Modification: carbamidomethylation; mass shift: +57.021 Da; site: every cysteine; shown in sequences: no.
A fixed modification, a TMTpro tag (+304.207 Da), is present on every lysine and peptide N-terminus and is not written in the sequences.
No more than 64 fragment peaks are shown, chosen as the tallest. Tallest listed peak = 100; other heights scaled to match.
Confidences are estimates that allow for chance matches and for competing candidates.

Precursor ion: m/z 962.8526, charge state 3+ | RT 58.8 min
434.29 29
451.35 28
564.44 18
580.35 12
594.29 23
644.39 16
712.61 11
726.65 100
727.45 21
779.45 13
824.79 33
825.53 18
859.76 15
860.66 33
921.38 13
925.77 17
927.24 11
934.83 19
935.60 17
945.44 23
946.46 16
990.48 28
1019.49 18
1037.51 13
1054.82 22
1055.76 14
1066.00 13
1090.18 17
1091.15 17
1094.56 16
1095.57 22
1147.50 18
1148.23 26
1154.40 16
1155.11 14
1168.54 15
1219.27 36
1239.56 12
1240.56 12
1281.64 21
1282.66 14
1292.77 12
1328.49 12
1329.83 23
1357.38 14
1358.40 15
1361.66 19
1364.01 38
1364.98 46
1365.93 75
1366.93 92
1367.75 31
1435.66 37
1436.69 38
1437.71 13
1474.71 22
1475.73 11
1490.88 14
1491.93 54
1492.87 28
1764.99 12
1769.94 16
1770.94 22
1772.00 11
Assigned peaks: 451.35 (y1), 580.35 (y2), 779.45 (y4), 1037.51 (y6), 1168.54 (y7), 1239.56 (y8), 1435.66 (y10), 934.83 (y11^2), 1066.00 (y13^2), 1147.50 (y14^2), 594.29 (b3), 1019.49 (b6), 726.65 (b7^2), 824.79 (b9^2), 990.48 (b12^2), 1054.82 (b13^2), 1090.18 (b14^2), 1154.40 (b15^2), 434.29 (y1-NH3), 925.77 (b11^2 or y11-H2O^2), 1436.69 (y10 13C)
ID: SSDYYVKPVAMEEAQEK (very strong, 99%)
PTMs: only the fixed ones
Monoisotopic mass: 2885.5302 Da
Precursor error: +2.0 ppm
Matched intensity: 35%
Backbone bonds with an ion: 12 of 16
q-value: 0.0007
Observed mass: 2885.536 Da
Cleavage: one end was not made by the enzyme
Order not shown by the fragments: S1-D3, Y5-V6, P8-V9

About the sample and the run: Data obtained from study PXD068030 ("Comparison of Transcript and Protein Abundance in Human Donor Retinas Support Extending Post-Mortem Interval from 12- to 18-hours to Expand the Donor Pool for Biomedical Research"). The sample material stems from Homo sapiens. The peptides come from proteins digested with trypsin. The mass spectrometer used was Orbitrap Eclipse, with CID as the fragmentation method. Low-resolution MS/MS; allow 0.5 m/z on fragment masses.